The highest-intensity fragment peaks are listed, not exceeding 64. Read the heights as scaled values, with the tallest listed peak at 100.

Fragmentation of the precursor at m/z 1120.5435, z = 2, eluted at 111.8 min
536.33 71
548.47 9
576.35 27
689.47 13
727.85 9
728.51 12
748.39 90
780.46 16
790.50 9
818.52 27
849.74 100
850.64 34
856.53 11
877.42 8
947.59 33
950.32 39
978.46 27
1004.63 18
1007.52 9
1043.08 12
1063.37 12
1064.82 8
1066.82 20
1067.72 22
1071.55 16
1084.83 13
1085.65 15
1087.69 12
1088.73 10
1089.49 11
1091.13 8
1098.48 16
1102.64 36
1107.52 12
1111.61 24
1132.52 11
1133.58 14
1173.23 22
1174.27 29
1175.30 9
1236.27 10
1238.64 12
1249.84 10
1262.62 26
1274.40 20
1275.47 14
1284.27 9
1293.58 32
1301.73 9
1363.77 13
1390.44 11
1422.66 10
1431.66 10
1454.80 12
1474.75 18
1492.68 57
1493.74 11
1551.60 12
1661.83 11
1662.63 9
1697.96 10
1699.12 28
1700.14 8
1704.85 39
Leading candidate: [TMT6plex]-AFQLEEGEETEPDC[Carbamidomethyl]K[TMT6plex] (0.99)
Modified residues: a TMT 6/10/11-plex tag on the N-terminus, carbamidomethylation on C14 and a TMT 6/10/11-plex tag on K15
Chemical formula: C90[13C]8H152N20[15N]2O35S
Bonds covered: 10 of 14
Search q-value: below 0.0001
Protein: Coilin (COIL, P38432)
Peak identities:
* 536.33 = y2
* 748.39 = y4
* 877.42 = y5
* 978.46 = y6
* 1107.52 = y7
* 1293.58 = y9
* 1422.66 = y10
* 1551.60 = y11
* 576.35 = b3
* 689.47 = b4
* 818.52 = b5
* 947.59 = b6
* 1004.63 = b7
* 1133.58 = b8
* 1262.62 = b9
* 1363.77 = b10
* 1492.68 = b11
* 1704.85 = b13
* 1089.49 = y7-H2O
* 1474.75 = b11-H2O
* 548.47 = a3
* 790.50 = a5
* 1111.61 = p-H2O++
* 1493.74 = b11 13C

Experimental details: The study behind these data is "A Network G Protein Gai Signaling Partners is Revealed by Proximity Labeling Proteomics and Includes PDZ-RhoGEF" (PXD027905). The sample is from Homo sapiens. Cleaved with trypsin. Measured on Orbitrap Fusion (CID). Fragment tolerance: 0.5 m/z.